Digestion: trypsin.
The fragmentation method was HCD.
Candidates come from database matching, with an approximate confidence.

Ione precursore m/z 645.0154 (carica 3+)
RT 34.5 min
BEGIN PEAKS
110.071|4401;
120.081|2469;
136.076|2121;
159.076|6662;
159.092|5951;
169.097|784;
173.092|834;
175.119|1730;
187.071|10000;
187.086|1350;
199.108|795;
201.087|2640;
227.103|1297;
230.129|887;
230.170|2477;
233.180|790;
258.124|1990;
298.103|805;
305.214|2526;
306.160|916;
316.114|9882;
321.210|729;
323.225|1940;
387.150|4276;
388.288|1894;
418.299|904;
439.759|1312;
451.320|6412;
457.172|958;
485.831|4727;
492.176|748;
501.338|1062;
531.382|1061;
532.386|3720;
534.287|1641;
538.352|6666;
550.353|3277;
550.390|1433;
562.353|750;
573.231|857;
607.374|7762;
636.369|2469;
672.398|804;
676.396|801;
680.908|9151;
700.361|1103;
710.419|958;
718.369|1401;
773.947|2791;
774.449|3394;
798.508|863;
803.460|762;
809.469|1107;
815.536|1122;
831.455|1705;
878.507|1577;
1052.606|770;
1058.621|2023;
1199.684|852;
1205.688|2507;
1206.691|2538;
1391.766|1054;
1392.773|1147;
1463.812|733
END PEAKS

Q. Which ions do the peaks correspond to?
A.
  120.081 imm(F)
  159.076 a2
  159.092 imm(W)
  173.092 internal AE-CO
  187.071 b2
  201.087 internal AE
  230.129 internal AW-CO
  258.124 internal AW
  298.103 b3-H2O
  305.214 whole tag
  316.114 b3
  387.150 b4
  451.320 y1
  485.831 y3++
  538.352 y2
  550.353 y4++
  562.353 internal EK[+304.2071]
  573.231 b5
  607.374 y5++
  672.398 y6-NH3++
  676.396 internal NEK[+304.2071]
  680.908 y6++
  773.947 y7++
  774.449 y7++ isotope
  809.469 y8++

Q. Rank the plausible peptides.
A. DAEAWFNEK[+304.2071]SK[+304.2071] (0.99)